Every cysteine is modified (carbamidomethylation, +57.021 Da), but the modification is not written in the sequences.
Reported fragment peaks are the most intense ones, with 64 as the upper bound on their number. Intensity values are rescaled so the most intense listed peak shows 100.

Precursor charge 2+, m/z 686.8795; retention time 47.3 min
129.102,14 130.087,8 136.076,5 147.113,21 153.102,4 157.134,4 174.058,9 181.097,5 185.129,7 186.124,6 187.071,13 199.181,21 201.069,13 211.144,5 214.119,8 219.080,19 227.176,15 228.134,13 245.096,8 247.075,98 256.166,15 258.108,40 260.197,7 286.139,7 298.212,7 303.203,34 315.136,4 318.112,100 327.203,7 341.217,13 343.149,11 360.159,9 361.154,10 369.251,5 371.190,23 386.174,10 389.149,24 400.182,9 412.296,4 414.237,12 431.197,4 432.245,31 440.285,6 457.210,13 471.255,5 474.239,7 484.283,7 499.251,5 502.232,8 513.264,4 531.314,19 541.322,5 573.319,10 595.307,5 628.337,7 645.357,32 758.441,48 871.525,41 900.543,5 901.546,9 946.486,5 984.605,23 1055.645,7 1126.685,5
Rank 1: MDAALLLNVEGVK
Confidence in the match: confident
Alternatives: -
Modified residues: none; Molecular formula: C60H105N15O19S; Calculated monoisotopic mass: 1371.7432 Da; Matched intensity: 82%; Cleavages seen: 10 of 12
Ions assigned:
129.102,14[y1-H2O] 130.087,8[y1-NH3] 136.076,5[?] 147.113,21[y1] 153.102,4[?] 157.134,4[int AL-CO] 174.058,9[?] 181.097,5[?] 185.129,7[int AL] 186.124,6[int NV-CO] 187.071,13[int DA] 199.181,21[int LL-CO] 201.069,13[?] 211.144,5[?] 214.119,8[int NV] 219.080,19[a2] 227.176,15[int LL] 228.134,13[int LN] 245.096,8[?] 247.075,98[b2] 256.166,15[int AAL] 258.108,40[int DAA] 260.197,7[?] 286.139,7[int VEG] 298.212,7[int ALL] 303.203,34[y3] 315.136,4[?] 318.112,100[b3] 327.203,7[int LNV] 341.217,13[int LLN] 343.149,11[?] 360.159,9[?] 361.154,10[a4] 369.251,5[int AALL] 371.190,23[int DAAL] 386.174,10[?] 389.149,24[b4] 400.182,9[int NVEG] 412.296,4[?] 414.237,12[y4-H2O] 431.197,4[?] 432.245,31[y4] 440.285,6[int LLNV] 457.210,13[?] 471.255,5[?] 474.239,7[a5] 484.283,7[?] 499.251,5[?] 502.232,8[b5] 513.264,4[?] 531.314,19[y5] 541.322,5[?] 573.319,10[?] 595.307,5[?] 628.337,7[y6-NH3] 645.357,32[y6] 758.441,48[y7] 871.525,41[y8] 900.543,5[?] 901.546,9[?] 946.486,5[?] 984.605,23[y9] 1055.645,7[y10] 1126.685,5[y11]

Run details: Sample details: run type: standard. Precursor fragmentation: HCD. No biological sample was used; the peptides were synthesised.